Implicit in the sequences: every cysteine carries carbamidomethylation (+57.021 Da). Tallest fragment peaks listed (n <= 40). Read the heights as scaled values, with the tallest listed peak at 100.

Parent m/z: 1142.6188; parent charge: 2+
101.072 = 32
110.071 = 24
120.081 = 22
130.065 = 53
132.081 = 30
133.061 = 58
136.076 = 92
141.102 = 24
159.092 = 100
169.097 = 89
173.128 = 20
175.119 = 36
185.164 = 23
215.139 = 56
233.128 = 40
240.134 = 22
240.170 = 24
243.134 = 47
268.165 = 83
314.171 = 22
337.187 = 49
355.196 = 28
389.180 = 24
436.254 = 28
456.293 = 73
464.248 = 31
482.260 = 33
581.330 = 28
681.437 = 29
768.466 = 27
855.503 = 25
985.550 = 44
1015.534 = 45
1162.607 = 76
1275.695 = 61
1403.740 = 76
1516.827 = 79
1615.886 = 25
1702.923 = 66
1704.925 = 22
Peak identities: 175.119 = y1 +R | 456.293 = y4 +PAL | 681.437 = y6 +PK | 768.466 = y7 +S | 855.503 = y8 +S | 1015.534 = y9 +C | 1162.607 = y10 +F | 1275.695 = y11 +L | 1403.740 = y12 +Q | 1516.827 = y13 +L | 1615.886 = y14 +V | 1702.923 = y15 +S | 985.550 = y18^2 +PAV | 243.134 = b2 +EL | 314.171 = b3 +A | 482.260 = b5 +PA | 581.330 = b6 +V | 464.248 = b5-18 | 215.139 = a2 | 141.102 = int AP-28 | 169.097 = int AP | 240.134 = int APA | 268.165 = int PAV | 355.196 = int PAVS | 101.072 = Q immonium | 120.081 = F immonium
Best candidate: ELAPAVSVLQLFCSSPKPALR via the M+1 peak [highly likely]
Monoisotopic mass: 2282.2457 Da; Explained intensity: 67%; Backbone bonds with an ion: 15 of 20; Protein's organism: Homo sapiens

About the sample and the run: The sample under study is from Homo sapiens. Conditions of this sample: material: colon tissue; method: LC-MS/MS, Q Exactive HF. Protease used: trypsin. MS2 fragmentation method: HCD.